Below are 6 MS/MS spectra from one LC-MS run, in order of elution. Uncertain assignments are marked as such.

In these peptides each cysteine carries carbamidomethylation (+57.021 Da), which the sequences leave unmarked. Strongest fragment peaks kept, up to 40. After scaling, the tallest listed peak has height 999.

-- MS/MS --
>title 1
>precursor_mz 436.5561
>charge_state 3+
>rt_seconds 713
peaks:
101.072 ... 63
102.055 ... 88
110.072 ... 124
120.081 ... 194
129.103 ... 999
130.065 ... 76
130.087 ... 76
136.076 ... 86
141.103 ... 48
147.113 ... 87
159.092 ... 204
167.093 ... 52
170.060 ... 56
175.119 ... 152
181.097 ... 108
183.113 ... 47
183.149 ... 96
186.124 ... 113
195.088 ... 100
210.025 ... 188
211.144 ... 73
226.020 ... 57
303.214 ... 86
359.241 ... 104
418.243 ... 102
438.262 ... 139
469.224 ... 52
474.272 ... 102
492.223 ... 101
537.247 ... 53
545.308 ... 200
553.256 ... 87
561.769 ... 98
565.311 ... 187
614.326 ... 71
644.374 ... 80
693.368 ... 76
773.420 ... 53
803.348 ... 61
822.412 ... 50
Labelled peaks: {"y1": 147.11, "y2": 303.21, "y3": 418.24, "y4": 565.31, "y5": 693.37, "y6": 822.41, "y8^2+": 561.77, "b2": 186.12, "y1-H2O": 129.10, "y1-NH3": 130.09, "y8-NH3^2+": 553.26, "b4-NH3": 469.22, "imm. Q": 101.07, "imm. E": 102.06, "imm. F": 120.08, "imm. W": 159.09}
Leading candidate: GKWNEQFDRK, 99%
Bonds covered: 7 of 9

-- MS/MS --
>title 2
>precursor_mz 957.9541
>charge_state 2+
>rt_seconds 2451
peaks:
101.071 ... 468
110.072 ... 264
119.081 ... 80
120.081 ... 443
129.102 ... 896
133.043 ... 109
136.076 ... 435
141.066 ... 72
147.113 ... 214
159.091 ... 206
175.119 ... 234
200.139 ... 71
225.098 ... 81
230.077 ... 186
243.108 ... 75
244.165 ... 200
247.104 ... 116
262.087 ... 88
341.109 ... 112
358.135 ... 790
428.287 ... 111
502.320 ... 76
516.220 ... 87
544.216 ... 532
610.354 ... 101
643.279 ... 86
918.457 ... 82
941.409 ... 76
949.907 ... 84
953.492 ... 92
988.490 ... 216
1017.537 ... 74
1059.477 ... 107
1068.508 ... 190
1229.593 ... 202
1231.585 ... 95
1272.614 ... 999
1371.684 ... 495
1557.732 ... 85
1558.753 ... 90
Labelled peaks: {"y1": 147.11, "y5": 610.35, "y8": 953.49, "y9": 1068.51, "y11": 1272.61, "y12": 1371.68, "y13": 1557.73, "b2": 230.08, "b3": 358.14, "b4": 544.22, "b5": 643.28, "y1-H2O": 129.10, "b3-NH3": 341.11, "a4": 516.22, "int NQ": 243.11, "imm. Q": 101.07, "imm. F": 120.08, "imm. W": 159.09}
Leading candidate: DNQWVGFDDVESFKTK, 99%
Bonds covered: 8 of 15

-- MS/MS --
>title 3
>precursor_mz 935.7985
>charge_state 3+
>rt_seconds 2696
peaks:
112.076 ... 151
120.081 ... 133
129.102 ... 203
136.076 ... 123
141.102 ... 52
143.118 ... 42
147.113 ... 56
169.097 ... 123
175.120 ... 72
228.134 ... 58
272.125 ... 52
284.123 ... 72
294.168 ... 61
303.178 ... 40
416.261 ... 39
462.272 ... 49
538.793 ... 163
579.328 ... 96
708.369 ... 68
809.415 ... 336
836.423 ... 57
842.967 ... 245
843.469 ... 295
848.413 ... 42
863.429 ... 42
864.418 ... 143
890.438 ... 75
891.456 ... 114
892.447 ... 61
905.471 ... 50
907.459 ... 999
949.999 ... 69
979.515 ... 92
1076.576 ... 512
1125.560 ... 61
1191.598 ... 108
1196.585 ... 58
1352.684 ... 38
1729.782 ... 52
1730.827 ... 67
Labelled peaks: {"y1": 175.12, "y2": 303.18, "y3": 416.26, "y4": 579.33, "y5": 708.37, "y6": 809.42, "y8": 979.52, "y9": 1076.58, "y9^2+": 538.79, "y10": 1191.60, "b4": 462.27, "b8": 905.47, "b10": 1125.56, "b11": 1196.59, "b12": 1352.68, "y7-NH3": 891.46, "b2-NH3": 169.10, "b3-H2O^2+": 141.10, "int LN": 228.13, "int DPA": 284.12, "imm. F": 120.08, "imm. Y": 136.08}
Leading candidate: GKIYSLNEGYARDFDPAVTEYIQR, 90%
Bonds covered: 14 of 23

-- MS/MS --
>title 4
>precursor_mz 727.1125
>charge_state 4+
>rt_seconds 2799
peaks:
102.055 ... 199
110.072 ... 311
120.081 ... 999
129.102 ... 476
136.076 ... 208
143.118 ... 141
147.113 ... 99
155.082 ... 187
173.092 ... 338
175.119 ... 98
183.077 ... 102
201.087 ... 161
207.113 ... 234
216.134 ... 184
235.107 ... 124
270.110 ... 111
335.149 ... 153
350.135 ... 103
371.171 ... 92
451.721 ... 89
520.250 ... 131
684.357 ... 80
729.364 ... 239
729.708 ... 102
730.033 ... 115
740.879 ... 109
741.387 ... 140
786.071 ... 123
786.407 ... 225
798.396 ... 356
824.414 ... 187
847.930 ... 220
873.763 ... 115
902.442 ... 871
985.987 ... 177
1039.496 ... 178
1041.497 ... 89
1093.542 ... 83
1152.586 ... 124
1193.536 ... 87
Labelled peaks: {"y1": 175.12, "y2": 335.15, "y7": 902.44, "y7^2+": 451.72, "y8": 1039.50, "y8^2+": 520.25, "y9": 1152.59, "y12^2+": 740.88, "y13^2+": 798.40, "y14^2+": 847.93, "y16^2+": 985.99, "y18^2+": 1093.54, "y18^3+": 729.36, "y20^3+": 786.07, "y21^3+": 824.41, "b2": 201.09, "b2-H2O": 183.08, "b3-H2O": 270.11, "b11-H2O": 1193.54, "a1": 102.06, "a2": 173.09, "int SF-CO": 207.11, "int SK": 216.13, "int SF": 235.11, "int SFD": 350.14, "imm. H": 110.07, "imm. F": 120.08, "y20^3+ 13C": 786.41}
Leading candidate: EASFDGISKFEVN(deam)NTILHPEIVECR, 80%; EASFDGISKFEVNN(deam)TILHPEIVECR, 20%
The peaks do not settle the modification site.

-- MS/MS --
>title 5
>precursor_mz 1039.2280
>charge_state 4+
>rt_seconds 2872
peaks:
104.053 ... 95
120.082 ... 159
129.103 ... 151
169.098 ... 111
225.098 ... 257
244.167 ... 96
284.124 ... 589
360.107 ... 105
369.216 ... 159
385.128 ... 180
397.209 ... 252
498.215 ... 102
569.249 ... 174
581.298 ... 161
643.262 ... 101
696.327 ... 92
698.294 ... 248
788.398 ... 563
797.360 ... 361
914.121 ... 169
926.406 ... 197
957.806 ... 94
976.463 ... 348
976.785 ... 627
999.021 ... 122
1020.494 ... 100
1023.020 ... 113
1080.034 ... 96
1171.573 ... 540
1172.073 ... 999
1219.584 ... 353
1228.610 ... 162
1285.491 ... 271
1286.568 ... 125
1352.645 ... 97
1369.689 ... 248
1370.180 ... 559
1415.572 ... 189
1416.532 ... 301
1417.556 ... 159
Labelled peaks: {"y5": 581.30, "y6": 696.33, "y19^2+": 1080.03, "y21^2+": 1172.07, "y22^2+": 1228.61, "y25^2+": 1370.18, "b2": 225.10, "b3": 385.13, "b4": 498.22, "b5": 569.25, "b6": 698.29, "b7": 797.36, "b8": 926.41, "b12": 1415.57, "y1-H2O": 129.10, "y22-H2O^2+": 1219.58, "int PA": 169.10, "int PAD": 284.12, "int PSLA": 369.22, "int PADL": 397.21, "imm. M": 104.05, "imm. F": 120.08}
Leading candidate: SHCIAEVENDEMPADLPSLAADFVESKDVCKN(deam)YAEAK, 85%; SHCIAEVEN(deam)DEMPADLPSLAADFVESKDVCKNYAEAK, 5%
The peaks do not settle the modification site.
Bonds covered: 13 of 36

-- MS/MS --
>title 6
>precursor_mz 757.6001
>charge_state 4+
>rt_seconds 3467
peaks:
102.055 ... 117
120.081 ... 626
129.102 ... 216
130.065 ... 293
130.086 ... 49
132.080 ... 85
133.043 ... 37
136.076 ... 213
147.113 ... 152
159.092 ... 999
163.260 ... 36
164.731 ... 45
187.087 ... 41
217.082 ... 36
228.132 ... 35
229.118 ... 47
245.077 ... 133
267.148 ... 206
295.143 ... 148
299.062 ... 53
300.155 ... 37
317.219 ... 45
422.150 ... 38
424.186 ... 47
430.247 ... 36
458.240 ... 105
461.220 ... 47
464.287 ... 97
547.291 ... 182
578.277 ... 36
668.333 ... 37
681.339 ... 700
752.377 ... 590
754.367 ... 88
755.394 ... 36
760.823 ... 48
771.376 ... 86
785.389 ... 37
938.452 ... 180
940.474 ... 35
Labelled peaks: {"y1": 147.11, "y3": 317.22, "y4": 464.29, "y6": 681.34, "y7": 752.38, "y8": 938.45, "b2": 295.14, "b3": 424.19, "y1-H2O": 129.10, "y1-NH3": 130.09, "y8-NH3^2+": 461.22, "a2": 267.15, "int DE-CO": 217.08, "int DL": 229.12, "int DE": 245.08, "int ALD": 300.16, "int GCFG": 422.15, "imm. E": 102.06, "imm. F": 120.08, "imm. C(cam)": 133.04, "imm. Y": 136.08, "imm. W": 159.09}
Leading candidate: FFETCDLDNDKYIALDEWAGCFGIK, 90%
Bonds covered: 8 of 24

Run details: organism=Homo sapiens. Conditions of this sample: material: macrophage secretome; strain: primary macrophages; method: LC-MS/MS, Q Exactive. Protein cleavage by trypsin. Fragmentation was done with HCD.